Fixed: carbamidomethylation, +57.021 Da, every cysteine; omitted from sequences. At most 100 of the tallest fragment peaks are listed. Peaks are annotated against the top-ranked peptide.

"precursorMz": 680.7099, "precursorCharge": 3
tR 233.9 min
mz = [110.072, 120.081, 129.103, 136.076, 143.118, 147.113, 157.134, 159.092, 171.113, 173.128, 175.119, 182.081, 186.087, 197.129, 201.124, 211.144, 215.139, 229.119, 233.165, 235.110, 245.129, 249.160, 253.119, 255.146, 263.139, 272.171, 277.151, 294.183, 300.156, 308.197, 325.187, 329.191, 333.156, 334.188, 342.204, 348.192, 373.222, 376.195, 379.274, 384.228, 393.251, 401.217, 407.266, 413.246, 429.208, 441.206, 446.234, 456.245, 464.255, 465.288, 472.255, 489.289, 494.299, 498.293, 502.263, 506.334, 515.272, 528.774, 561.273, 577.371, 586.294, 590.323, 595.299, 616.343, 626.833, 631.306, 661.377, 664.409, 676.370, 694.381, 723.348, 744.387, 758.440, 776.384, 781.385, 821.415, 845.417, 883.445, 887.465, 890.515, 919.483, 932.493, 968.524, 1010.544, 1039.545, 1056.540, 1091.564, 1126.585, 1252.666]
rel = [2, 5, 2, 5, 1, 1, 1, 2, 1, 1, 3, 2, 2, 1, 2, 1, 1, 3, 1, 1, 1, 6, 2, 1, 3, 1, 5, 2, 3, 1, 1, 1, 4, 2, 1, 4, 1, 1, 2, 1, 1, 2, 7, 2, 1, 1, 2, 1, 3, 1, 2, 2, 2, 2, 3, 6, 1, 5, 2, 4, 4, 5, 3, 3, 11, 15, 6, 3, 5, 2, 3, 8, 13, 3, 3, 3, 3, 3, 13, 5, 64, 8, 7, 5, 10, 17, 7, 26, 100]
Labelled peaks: 175.119: y1 +R, 595.299: y4 +FIC, 919.483: y7 +PQV, 1056.540: y8 +H, 528.774: y8++, 1252.666: y10 +PV, 626.833: y10++, 676.370: y11++ +V, 277.151: b2 +IY, 348.192: b3 +A, 249.160: a2, 197.129: internal-VP, 201.124: internal-ID-CO, 229.119: internal-ID, 235.110: internal-YA, 300.156: internal-AID, 325.187: internal-PQV, 334.188: internal-PVH, 342.204: internal-IDI, 472.255: internal-PQVF, 110.072: immonium H, 120.081: immonium F, 136.076: immonium Y
Sequences that fit:
  IYAIDIVPVHPQVFICR (almost certain, 99%)
Modified residues: only the fixed ones
Taxon: Toxoplasma gondii
Stretches of unproven order: I1-Y2, I4-I6, P8-V9, P11-V13, F14-C16
Probably mixed in: EIDLFHQQHPAEPFTWIEETPR, 4+, precursor 680.83. Ions: 272.171: y2, 373.222: y3, 502.263: y4, 631.306: y5, 744.387: y6

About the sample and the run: Organisms in this study: Homo sapiens and Toxoplasma gondii RH. Sample details: strain: RH AP2XII-1 mAID / AP2XI-2 mAID; material: infected human foreskin fibroblast cells; genotype: AP2XII-1 and AP2XI-2 conditional double knockdown (auxin-inducible degron); treatment: indole-3-acetic acid (AP2 depletion); time: 48 h; medium: DMEM with 10% fetal bovine serum. Enzyme: trypsin. Measurements were performed with Q Exactive HF as the instrument.